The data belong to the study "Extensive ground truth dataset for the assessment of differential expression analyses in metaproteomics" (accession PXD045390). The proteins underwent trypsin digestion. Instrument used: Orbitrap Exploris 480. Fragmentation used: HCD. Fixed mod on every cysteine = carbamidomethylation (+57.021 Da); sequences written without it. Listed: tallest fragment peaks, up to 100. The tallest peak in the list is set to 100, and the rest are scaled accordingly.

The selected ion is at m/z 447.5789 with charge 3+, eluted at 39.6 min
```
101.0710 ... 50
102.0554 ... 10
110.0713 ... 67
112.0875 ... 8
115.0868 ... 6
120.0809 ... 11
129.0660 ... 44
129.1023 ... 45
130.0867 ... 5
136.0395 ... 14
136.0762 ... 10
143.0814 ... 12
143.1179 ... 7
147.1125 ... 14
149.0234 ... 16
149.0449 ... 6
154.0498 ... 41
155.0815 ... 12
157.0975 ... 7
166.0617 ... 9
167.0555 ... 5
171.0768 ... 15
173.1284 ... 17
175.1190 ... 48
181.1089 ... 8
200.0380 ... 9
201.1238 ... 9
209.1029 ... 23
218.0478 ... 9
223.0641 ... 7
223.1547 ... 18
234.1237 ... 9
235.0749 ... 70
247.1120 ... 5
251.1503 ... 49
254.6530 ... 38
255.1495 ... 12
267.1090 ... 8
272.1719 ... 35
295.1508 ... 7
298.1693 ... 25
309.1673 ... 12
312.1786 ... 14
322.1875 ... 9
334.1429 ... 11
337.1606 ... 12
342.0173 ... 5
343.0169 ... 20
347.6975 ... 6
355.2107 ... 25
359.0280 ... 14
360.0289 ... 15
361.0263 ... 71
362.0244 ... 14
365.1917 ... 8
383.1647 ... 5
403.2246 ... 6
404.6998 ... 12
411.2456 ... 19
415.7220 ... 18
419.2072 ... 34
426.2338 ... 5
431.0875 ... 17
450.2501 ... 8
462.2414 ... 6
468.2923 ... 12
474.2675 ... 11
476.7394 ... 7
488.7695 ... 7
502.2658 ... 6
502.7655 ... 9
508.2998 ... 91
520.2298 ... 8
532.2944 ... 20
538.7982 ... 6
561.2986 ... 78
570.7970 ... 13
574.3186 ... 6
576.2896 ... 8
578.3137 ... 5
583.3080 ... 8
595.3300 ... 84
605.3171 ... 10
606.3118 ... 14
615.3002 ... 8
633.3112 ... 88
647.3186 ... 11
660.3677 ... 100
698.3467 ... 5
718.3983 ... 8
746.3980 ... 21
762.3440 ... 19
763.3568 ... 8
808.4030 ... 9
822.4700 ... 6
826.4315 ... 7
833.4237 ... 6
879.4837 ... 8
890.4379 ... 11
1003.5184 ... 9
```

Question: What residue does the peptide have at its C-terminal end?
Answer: Arginine, symbol R.

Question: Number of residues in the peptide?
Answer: 14 amino acid residues.

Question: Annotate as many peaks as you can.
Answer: y(4) at 508.30; b(8) at 633.31; y(5) at 595.33; imm H at 110.07; b(2) at 251.15; y(1) at 175.12; y(4)(2+) at 254.65; y(5)(2+) at 298.17; b(9) at 746.40; y(3) at 411.25; a(2) at 223.15; y(2) at 312.18; y(13)-H2O(2+) at 605.32; b(4) at 365.19; imm R-NH3 at 112.09; b(8)-H2O at 615.30; y(9) at 879.48; b(7) at 576.29; a(9) at 718.40; y(2)-NH3 at 295.15; y(10)(2+) at 488.77; b(5) at 462.24; b(10) at 833.42; y(8)-NH3(2+) at 403.22

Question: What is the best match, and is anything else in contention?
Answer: {"LHGGPGGGISPVHR": "secure, 99%"}

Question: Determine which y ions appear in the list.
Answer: y1, y2, y3, y4, y5, y9 and y10.

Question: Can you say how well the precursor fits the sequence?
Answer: From the calculated m/z, 447.5776, an error of +2.9 ppm follows.

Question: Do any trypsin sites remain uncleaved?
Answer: Missed sites: 0.

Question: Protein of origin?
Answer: Proline iminopeptidase (pip1, Q1MJ26, Rhizobium johnstonii), residues 44 to 57 (other genes whose proteins hold it: 1).